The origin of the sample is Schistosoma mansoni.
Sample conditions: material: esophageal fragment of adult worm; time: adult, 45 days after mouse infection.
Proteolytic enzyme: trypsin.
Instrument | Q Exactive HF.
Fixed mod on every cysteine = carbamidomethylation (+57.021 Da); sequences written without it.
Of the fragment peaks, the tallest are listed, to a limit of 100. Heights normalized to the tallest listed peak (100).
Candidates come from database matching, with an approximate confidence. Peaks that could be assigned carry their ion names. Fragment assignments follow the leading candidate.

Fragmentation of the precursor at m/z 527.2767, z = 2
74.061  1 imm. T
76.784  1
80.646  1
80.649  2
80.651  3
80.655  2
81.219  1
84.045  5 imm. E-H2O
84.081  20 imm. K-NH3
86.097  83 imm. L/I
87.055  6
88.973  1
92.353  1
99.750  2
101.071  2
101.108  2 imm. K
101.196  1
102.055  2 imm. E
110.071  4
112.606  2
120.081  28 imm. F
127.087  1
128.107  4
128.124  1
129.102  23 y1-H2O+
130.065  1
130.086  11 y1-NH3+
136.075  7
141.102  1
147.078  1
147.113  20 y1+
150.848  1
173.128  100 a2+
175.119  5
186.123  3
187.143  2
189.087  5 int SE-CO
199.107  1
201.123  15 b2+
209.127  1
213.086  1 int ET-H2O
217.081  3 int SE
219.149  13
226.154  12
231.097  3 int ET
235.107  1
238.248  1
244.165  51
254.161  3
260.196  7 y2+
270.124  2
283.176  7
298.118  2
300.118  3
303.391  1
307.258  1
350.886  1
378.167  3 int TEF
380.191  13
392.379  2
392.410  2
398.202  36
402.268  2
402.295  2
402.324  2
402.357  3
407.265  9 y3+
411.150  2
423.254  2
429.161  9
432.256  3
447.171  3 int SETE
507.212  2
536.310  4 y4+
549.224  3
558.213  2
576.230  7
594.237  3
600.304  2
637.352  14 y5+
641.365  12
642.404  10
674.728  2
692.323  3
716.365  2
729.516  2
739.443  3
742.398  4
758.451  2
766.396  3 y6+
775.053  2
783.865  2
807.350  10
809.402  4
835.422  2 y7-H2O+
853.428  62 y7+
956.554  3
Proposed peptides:
- SLSETEFIK - 99%
Modifications: none
Molecular formula: C47H76N10O17
Monoisotopic mass: 1052.5390 Da
Precursor mass error: -0.1 ppm
Intensity explained: 58%
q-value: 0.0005
Organism: Schistosoma mansoni
Precursor neutral mass: 1052.539 Da